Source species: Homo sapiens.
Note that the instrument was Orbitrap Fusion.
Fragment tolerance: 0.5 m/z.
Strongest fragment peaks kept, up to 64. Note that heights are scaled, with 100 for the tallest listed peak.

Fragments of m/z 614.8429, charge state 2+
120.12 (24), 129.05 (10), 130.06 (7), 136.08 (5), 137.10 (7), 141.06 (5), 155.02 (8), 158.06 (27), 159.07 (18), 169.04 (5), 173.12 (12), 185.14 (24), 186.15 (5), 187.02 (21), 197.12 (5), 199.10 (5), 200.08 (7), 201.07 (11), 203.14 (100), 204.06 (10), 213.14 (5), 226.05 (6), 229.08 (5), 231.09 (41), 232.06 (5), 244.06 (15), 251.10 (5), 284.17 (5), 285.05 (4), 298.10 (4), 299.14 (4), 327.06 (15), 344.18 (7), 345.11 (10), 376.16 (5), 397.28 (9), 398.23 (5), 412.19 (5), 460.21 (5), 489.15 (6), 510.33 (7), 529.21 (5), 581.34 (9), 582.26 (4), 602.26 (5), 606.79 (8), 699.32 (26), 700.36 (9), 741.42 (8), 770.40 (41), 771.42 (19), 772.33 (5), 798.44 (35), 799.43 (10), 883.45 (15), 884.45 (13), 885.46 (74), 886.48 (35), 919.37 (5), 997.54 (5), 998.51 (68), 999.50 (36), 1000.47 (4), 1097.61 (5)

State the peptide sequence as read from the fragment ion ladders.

Charge 2+ and m/z 614.8429 put the neutral mass of the precursor at 1227.671 Da.

In the y series, reading runs from the C-terminus and begins at water plus a proton (19.018):
y 185.14: +166.12 = a gap of unknown composition
y 284.17: +99.03 = V
y 397.28: +113.11 = L/I
y 510.33: +113.05 = L/I
y 581.34: +71.01 = A
y 741.42: +160.08 = C(+57.02)
y 798.44: +57.02 = G
y 885.46: +87.02 = S
y 998.51: +113.05 = L/I
y 1097.61: +99.10 = V
Whole peptide (MH+) minus the last y ion: 131.07 = M

Reading from the N-terminal end, the b series starts at a proton (1.007):
b2 231.09: +230.08 = a gap that could be D + D, or E + T, or M + V
b3 344.18: +113.09 = L/I

From these steps alone: MVLSGC(+57.02)ALLV<gap 166.12>. Mass does not tell L from I, so L stands for either.

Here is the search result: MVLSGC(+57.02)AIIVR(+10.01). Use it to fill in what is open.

166.12: R(+10.01), 166.109 by calculation
Peptide mass: 1227.671 Da (calculated).

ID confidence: confident, 99%
Assigned peaks:
| m/z | ion |
|---|---|
| 203.14 | a2 |
| 885.46 | y8 |
| 998.51 | y9 |
| 231.09 | b2 |
| 999.50 | y9 13C |
| 886.48 | y8 13C |
| 798.44 | y7 |
| 185.14 | y1 |
| 799.43 | y7 13C |
| 581.34 | y5 |
| 397.28 | y3 |
| 741.42 | y6 |
| 510.33 | y4 |
| 344.18 | b3 |
| 284.17 | y2 |
| 213.14 | b2-H2O |
| 1097.61 | y10 |
| 460.21 | a5 |
| 582.26 | y5 13C |